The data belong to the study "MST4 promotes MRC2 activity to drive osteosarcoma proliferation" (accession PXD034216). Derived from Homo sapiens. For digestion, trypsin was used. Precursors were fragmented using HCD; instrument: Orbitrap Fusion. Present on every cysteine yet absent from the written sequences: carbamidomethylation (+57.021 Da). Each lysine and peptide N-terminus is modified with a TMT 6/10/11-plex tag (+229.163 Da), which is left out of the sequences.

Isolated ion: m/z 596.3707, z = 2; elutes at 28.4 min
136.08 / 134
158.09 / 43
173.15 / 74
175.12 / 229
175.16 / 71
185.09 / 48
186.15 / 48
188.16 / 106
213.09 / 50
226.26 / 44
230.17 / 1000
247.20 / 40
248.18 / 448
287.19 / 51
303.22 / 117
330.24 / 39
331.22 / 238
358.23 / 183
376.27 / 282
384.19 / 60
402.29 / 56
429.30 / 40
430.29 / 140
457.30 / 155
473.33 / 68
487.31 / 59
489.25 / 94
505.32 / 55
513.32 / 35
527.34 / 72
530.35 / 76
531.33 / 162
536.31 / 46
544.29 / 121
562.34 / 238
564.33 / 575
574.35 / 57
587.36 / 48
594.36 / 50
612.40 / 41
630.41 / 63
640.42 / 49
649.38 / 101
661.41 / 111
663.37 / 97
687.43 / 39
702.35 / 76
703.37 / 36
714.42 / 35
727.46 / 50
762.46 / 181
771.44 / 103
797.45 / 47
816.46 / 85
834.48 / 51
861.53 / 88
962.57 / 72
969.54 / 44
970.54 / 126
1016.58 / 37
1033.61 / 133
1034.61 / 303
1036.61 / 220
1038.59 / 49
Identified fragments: y1 +K 376.27, y2 +E 505.32, y3 +G 562.34, y4 +V 661.41, y5 +T 762.46, y6 +V 861.53, b1 +T 331.22, b2 +V 430.29, b3 +T 531.33, b4 +V 630.41, b5 +G 687.43, b6 +E 816.46, y2-H2O 487.31, b3-H2O 513.32, b4-H2O 612.40, a1 303.22, a2 402.29, p-H2O 2+ 587.36, intact tag 230.17
Best hit: TVTVGEK (prob. 99%)
Mods: only the fixed ones
Theoretical neutral mass: 1190.7276 Da
Error: -0.7 ppm
Explained intensity: 40%
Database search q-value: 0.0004
Protein match: Unconventional myosin-IXa (MYO9A, B2RTY4)
Residues: 475-481
Taxon: Homo sapiens
Order not fixed by the main ion series: none